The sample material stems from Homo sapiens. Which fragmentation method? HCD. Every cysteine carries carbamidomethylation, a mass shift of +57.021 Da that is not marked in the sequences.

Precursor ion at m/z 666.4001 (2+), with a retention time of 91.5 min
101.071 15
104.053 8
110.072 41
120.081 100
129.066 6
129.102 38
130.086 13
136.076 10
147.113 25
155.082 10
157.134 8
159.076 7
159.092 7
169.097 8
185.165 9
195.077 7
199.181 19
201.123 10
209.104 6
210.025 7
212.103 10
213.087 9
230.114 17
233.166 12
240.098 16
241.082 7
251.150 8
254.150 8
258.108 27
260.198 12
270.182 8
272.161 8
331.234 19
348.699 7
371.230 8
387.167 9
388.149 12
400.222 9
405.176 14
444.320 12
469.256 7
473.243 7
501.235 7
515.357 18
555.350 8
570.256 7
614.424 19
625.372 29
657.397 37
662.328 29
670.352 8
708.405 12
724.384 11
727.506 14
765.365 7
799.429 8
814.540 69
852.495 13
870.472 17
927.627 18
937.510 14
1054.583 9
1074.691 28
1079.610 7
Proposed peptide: QEFISLVAIALK
Conf.: firm
Lower-ranked matches: n/a
Modifications: none
Chemical formula: C63H106N14O17
Theoretical neutral mass: 1330.7860 Da
Precursor mass error: -0.3 ppm
Bonds covered: 10 of 11
Taxon: Homo sapiens
Residues whose order the peaks leave open: Q1-E2
Assigned peaks: 120.081 [imm. F]; 814.540 [y8]; 129.102 [y1-H2O]; 657.397 [precursor-H2O++]; 1074.691 [y10]; 258.108 [b2]; 147.113 [y1]; 331.234 [y3]; 614.424 [y6]; 927.627 [y9]; 515.357 [y5]; 230.114 [a2]; 870.472 [b8-H2O]; 240.098 [b2-H2O]; 101.071 [a1]; 727.506 [y7]; 405.176 [b3]; 130.086 [y1-NH3]; 444.320 [y4]; 260.198 [y2]; 388.149 [b3-NH3]; 201.123 [int IS]; 387.167 [b3-H2O]; 1054.583 [b10-H2O]; 371.230 [int SLVA]; 799.429 [b7-H2O]; 241.082 [b2-NH3]; 501.235 [b4-NH3]